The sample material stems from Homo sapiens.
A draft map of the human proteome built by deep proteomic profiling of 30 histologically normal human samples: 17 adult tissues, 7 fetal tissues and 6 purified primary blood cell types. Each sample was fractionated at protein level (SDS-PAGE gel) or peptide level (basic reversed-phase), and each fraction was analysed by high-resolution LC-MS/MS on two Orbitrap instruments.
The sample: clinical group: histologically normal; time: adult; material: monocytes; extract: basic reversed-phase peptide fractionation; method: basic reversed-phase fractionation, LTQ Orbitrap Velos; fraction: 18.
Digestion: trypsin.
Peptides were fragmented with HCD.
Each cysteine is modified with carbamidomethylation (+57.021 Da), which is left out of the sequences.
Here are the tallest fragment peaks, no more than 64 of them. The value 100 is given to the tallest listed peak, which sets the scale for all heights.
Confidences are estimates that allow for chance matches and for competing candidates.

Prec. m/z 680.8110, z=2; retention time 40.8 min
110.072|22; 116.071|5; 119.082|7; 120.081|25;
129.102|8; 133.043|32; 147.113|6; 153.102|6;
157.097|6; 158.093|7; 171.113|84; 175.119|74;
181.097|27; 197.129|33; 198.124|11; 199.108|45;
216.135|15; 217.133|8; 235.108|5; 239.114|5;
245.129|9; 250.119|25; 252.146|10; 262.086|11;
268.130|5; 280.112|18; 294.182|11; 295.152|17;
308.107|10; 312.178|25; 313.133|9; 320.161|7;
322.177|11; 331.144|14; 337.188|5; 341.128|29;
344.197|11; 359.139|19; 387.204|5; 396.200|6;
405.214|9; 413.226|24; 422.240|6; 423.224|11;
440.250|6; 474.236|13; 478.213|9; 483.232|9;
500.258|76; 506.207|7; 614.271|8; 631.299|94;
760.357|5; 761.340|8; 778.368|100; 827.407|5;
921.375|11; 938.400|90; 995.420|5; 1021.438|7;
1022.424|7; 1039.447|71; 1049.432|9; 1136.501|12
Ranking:
1) [Gln->pyro-Glu]-QLPTCFMSTHR, firm, 99%
Chemical formula: C58H89N17O17S2
Intensity explained: 82%
Bonds covered: 9 of 10
Source protein: Protein THEMIS2 (THEMIS2, Q5TEJ8)
Position in protein: 106-116
Species: Homo sapiens
Neutral mass: 1359.607 Da
Explained peaks:
110.072|22 imm H; 116.071|5 ?; 119.082|7 ?; 120.081|25 imm F;
129.102|8 ?; 133.043|32 imm C(cam); 147.113|6 ?; 153.102|6 ?;
157.097|6 ?; 158.093|7 y1-17; 171.113|84 PT-28 internal; 175.119|74 y1;
181.097|27 PT-18 internal; 197.129|33 a2; 198.124|11 ?; 199.108|45 PT internal;
216.135|15 ?; 217.133|8 ?; 235.108|5 ?; 239.114|5 TH internal;
245.129|9 ?; 250.119|25 ?; 252.146|10 ?; 262.086|11 TC internal;
268.130|5 ?; 280.112|18 CF-28 internal; 294.182|11 a3; 295.152|17 y2-17;
308.107|10 CF internal; 312.178|25 y2; 313.133|9 ?; 320.161|7 ?;
322.177|11 b3; 331.144|14 ?; 337.188|5 ?; 341.128|29 PTC-18 internal;
344.197|11 ?; 359.139|19 PTC internal; 387.204|5 ?; 396.200|6 y3-17;
405.214|9 b4-18; 413.226|24 y3; 422.240|6 ?; 423.224|11 b4;
440.250|6 ?; 474.236|13 ?; 478.213|9 ?; 483.232|9 y4-17;
500.258|76 y4; 506.207|7 PTCF internal; 614.271|8 y5-17; 631.299|94 y5;
760.357|5 y6-18; 761.340|8 y6-17; 778.368|100 y6; 827.407|5 ?;
921.375|11 y7-17; 938.400|90 y7; 995.420|5 ?; 1021.438|7 y8-18;
1022.424|7 y8-17; 1039.447|71 y8; 1049.432|9 ?; 1136.501|12 y9